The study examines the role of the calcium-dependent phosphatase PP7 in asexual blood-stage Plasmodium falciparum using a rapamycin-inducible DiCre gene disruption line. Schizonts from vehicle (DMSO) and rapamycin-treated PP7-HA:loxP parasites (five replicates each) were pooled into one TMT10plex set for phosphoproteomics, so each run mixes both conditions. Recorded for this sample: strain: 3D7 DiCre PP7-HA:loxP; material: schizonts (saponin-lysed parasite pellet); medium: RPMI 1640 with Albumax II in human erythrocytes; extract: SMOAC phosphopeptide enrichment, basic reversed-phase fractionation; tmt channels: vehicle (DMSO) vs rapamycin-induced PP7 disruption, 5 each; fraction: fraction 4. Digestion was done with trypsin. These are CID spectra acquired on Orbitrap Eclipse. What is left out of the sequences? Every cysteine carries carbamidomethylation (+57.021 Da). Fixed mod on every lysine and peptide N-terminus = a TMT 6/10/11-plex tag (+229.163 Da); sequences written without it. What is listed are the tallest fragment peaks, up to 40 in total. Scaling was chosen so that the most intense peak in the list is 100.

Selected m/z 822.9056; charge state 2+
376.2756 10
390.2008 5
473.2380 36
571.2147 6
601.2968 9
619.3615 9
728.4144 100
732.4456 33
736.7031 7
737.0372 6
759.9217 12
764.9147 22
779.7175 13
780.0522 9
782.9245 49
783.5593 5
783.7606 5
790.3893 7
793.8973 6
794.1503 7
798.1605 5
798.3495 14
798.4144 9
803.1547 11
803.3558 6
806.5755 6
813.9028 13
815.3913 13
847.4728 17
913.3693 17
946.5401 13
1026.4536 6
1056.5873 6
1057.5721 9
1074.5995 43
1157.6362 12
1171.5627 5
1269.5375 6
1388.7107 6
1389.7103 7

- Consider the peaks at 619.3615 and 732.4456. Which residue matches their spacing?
  That is a gap of 113.0841, so it matches leucine or isoleucine (L/I) (residue mass 113.0841).

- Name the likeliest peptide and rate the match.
  CT(ph)QVDINEK, near certain

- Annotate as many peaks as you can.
  y1+	376.2756
y3+	619.3615
y4+	732.4456
y5+	847.4728
y6+	946.5401
y7+	1074.5995
b1+	390.2008
b2+	571.2147
b4+	798.3495
b5+	913.3693
b6+	1026.4536
b8+	1269.5375
y7-H2O+	1056.5873
y7-NH3+	1057.5721
y8-H3PO4+	1157.6362
b2-H3PO4+	473.2380
b3-H3PO4+	601.2968
b5-H3PO4+	815.3913
b8-H3PO4+	1171.5627
parent-H2O++	813.9028

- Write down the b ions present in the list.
  b1, b2, b4, b5, b6 and b8.